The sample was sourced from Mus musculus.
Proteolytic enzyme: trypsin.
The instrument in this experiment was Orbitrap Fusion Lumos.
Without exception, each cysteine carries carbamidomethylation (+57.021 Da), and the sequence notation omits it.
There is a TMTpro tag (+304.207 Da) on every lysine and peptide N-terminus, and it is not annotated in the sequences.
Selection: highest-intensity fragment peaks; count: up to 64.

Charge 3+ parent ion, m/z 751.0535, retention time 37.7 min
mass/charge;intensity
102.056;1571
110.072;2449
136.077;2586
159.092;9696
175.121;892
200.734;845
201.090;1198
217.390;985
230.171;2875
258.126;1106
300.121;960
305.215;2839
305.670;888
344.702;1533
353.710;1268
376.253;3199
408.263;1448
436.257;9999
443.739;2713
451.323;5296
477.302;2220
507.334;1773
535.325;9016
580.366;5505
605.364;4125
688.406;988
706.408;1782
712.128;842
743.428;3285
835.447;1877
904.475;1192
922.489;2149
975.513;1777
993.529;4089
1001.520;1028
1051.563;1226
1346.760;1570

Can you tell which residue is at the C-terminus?
It is lysine (K).

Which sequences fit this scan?
ATQTESAWAEEYEK
Confidence in the match: 99%

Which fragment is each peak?
451.323 (y1), 580.366 (y2), 743.428 (y3), 1001.520 (y5), 376.253 (b1), 477.302 (b2), 605.364 (b3), 706.408 (b4), 835.447 (b5), 922.489 (b6), 993.529 (b7), 688.406 (b4-H2O), 904.475 (b6-H2O), 975.513 (b7-H2O), 201.090 (int(AE)), 258.126 (int(AW)), 102.056 (imm(E)), 136.077 (imm(Y)), 159.092 (imm(W)), 305.215 (whole tag)